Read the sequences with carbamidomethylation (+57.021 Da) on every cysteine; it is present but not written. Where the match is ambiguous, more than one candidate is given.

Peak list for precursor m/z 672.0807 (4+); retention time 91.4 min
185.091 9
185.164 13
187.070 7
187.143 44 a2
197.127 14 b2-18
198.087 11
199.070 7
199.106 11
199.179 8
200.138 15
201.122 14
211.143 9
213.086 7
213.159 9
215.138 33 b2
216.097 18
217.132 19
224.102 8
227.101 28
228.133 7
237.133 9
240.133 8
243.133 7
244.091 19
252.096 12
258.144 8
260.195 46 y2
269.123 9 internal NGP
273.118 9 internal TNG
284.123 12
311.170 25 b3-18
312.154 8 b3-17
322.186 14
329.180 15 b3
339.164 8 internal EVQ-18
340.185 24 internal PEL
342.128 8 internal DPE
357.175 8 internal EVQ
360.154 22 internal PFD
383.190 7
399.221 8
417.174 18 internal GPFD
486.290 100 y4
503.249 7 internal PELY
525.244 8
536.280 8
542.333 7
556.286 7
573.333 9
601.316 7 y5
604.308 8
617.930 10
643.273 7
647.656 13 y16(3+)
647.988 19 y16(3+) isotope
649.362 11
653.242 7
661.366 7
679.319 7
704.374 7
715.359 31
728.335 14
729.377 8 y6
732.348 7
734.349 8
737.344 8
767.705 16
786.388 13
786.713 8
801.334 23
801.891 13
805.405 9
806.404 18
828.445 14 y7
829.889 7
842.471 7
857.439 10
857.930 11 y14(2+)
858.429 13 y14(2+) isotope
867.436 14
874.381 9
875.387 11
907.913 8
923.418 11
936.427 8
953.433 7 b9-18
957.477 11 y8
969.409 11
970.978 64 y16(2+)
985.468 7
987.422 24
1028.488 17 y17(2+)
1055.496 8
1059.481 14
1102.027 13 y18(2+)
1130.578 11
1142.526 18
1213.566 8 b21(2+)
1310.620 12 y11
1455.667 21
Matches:
#1 ITNGPFDPELYKSEHEVQDPELK (99%)
Modified residues: none
Monoisotopic mass: 2684.2970 Da
Mass error: -1.2 ppm
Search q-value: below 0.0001
From protein: Proliferation-associated 2G4, a (PA2G4, A0A671WCM6)
Residues: 331-353
Residues whose order the peaks leave open: I1-T2, G4-P5, P8-E9, L10-K12, S13-H15, P20-E21, L22-K23

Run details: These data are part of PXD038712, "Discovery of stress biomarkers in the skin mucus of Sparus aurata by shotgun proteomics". The sample was obtained from Sparus aurata. The sample: material: skin mucus; treatment: hypoxia. Digestion enzyme: trypsin. Run on Q Exactive.